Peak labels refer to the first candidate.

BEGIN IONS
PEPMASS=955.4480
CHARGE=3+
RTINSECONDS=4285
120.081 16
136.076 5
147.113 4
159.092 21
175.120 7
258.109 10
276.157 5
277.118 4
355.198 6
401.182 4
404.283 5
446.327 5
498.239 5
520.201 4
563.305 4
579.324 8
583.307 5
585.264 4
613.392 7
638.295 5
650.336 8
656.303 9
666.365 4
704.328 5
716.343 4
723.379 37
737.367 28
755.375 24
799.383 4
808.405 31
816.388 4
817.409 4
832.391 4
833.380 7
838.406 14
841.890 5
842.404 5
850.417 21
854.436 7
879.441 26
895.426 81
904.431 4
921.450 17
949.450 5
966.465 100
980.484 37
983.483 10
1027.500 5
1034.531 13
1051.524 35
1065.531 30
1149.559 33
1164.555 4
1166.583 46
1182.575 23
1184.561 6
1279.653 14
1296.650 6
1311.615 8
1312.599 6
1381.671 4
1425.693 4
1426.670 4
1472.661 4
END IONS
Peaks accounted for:
| m/z | ion |
|---|---|
| 147.113 | y1 |
| 276.157 | y2 |
| 563.305 | y5 |
| 650.336 | y6 |
| 737.367 | y7 |
| 808.405 | y8 |
| 879.441 | y9 |
| 980.484 | y10 |
| 1051.524 | y11 |
| 1182.575 | y12 |
| 1311.615 | y13 |
| 656.303 | y13++ |
| 850.417 | b6 |
| 921.450 | b7 |
| 1034.531 | b8 |
| 1149.559 | b9 |
| 1296.650 | b10 |
| 1425.693 | b11 |
| 841.890 | b13++ |
| 1164.555 | y12-H2O |
| 832.391 | b6-H2O |
| 833.380 | b6-NH3 |
| 904.431 | b7-NH3 |
| 704.328 | b11-H2O++ |
| 949.450 | p-H2O+++ |
| 258.109 | internal EQ |
| 277.118 | internal FE |
| 520.201 | internal DFEQ |
| 120.081 | immonium F |
| 136.076 | immonium Y |
Proposed peptide: [+57.0215]-EKLC[+57.0215]YVALDFEQEMATAASSSSLEK
Confidence in the match: 0.30
Close rivals: EK[+57.0215]LC[+57.0215]YVALDFEQEMATAASSSSLEK (confidence 0.25); E[+57.0215]KLC[+57.0215]YVALDFEQEMATAASSSSLEK (confidence 0.05)

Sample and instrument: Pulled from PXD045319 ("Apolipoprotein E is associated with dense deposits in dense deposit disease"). Organism: Homo sapiens. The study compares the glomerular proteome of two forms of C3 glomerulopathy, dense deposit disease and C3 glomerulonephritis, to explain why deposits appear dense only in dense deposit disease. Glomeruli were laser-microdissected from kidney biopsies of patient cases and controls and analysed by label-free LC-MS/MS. FFPE kidney sections; glomeruli laser-microdissected, heat-extracted in Tris/zwittergent, reduced (TCEP), alkylated, trypsin/LysC digested; nanoLC C18 80-min gradient, DDA on Orbitrap Exploris 480 or Q Exactive HF. Experimental condition: material: laser-microdissected glomeruli (FFPE kidney biopsy). The digestion used trypsin.